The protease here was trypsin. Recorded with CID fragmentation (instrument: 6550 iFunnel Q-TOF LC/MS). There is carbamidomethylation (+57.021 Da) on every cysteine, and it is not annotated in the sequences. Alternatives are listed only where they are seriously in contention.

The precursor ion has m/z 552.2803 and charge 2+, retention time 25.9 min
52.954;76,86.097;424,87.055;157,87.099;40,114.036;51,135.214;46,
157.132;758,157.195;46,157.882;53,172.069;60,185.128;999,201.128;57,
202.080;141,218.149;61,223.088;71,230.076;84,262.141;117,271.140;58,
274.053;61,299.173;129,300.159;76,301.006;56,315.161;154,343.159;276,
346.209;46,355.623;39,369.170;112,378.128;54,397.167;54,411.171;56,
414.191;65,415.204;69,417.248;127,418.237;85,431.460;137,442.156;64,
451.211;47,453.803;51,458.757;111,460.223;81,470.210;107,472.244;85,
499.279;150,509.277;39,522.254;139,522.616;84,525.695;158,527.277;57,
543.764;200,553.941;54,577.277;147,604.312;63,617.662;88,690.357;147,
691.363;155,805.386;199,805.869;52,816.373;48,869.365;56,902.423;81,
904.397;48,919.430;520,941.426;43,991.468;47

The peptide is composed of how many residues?
It contains 10 residues.

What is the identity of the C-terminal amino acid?
Lysine (K)

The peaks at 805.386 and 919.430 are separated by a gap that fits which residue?
The separation is 114.044, consistent with asparagine (N) at residue mass 114.043.

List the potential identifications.
* AINDICAQAK (firm)

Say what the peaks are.
imm. L/I: 86.097
imm. N: 87.055
imm. L/I isotope: 87.099
a2: 157.132
b2: 185.128
int ND-CO: 202.080
y2: 218.149
int ND: 230.076
int AQA: 271.140
b3: 299.173
int IND: 343.159
y3: 346.209
b4-NH3: 397.167
b4: 414.191
y4: 417.248
y8-H2O^2: 451.211
y8^2: 460.223
b5-H2O: 509.277
b5: 527.277
prec-NH3^2: 543.764
y5: 577.277
y6: 690.357
y7: 805.386
b8-NH3: 869.365
y8: 919.430

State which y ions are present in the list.
y2, y3, y4, y5, y6, y7 and y8.

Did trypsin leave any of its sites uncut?
No site was missed.